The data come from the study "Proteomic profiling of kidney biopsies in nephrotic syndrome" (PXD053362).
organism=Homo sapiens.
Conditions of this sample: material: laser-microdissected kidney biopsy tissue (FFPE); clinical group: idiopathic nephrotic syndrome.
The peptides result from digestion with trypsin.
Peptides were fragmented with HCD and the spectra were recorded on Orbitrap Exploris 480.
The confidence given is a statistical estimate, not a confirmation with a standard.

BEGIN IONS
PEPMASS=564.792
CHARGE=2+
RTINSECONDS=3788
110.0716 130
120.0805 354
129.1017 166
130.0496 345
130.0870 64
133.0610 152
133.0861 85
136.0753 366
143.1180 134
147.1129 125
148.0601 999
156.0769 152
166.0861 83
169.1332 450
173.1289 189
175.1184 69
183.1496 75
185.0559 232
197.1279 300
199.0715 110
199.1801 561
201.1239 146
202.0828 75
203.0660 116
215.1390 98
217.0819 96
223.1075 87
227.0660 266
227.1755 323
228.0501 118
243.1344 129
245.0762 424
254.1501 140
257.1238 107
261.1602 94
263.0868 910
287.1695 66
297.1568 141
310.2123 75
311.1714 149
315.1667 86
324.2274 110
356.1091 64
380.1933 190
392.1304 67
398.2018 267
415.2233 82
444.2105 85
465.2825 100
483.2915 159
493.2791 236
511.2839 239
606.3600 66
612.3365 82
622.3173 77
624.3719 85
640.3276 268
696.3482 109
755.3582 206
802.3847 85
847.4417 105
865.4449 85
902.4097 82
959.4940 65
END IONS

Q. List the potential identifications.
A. LLPVGGSLEDE
Probability correct: 0.99

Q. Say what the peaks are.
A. {"148.06": "y1", "263.09": "y2", "199.18": "a2", "245.08": "y2-H2O", "130.05": "y1-H2O", "227.18": "b2", "398.20": "PVGGS internal", "511.28": "PVGGSL internal", "311.17": "PVGG internal", "254.15": "PVG internal", "324.23": "b3", "315.17": "GGSL internal", "624.37": "b7", "902.41": "y9", "202.08": "GGS internal", "310.21": "LPV internal", "392.13": "y3", "606.36": "b7-H2O"}

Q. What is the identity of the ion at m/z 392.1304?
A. The peak at m/z 392.1304 comes from y3, that is, the last 3 residues (EDE), charge 1+.

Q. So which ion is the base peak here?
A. m/z 148.0601 represents y1, namely the last residue (E), charge 1+.

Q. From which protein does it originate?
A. Retroviral-like aspartic protease 1 (ASPRV1, Q53RT3), residues 312 to 322.